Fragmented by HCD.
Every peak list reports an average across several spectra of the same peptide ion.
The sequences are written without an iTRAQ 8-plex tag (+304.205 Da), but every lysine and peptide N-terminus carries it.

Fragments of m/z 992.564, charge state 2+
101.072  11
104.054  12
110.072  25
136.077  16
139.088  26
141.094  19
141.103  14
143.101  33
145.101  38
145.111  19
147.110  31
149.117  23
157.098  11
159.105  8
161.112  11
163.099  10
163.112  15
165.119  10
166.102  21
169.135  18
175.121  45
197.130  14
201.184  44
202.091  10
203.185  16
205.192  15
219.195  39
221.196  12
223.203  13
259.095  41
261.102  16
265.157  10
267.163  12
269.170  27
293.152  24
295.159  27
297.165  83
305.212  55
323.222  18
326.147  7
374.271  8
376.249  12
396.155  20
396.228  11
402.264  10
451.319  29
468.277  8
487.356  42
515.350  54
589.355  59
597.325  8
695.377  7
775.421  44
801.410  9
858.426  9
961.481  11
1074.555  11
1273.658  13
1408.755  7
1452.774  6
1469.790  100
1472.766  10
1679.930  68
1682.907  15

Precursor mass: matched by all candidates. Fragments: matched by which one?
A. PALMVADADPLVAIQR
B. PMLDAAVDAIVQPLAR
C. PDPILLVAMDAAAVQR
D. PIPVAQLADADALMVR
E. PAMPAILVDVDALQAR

D, PIPVAQLADADALMVR.

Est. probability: 99%
Interpreted peaks: [(1469.79, "y14"), (589.36, "y5"), (305.21, "whole tag"), (515.35, "b2"), (175.12, "y1"), (775.42, "y7"), (487.36, "a2"), (1273.66, "y12"), (104.05, "Imm-M"), (1074.56, "y10"), (961.48, "y9"), (396.23, "int. PVAQ"), (101.07, "Imm-Q"), (402.26, "b1"), (374.27, "a1"), (1452.77, "y14-NH3")]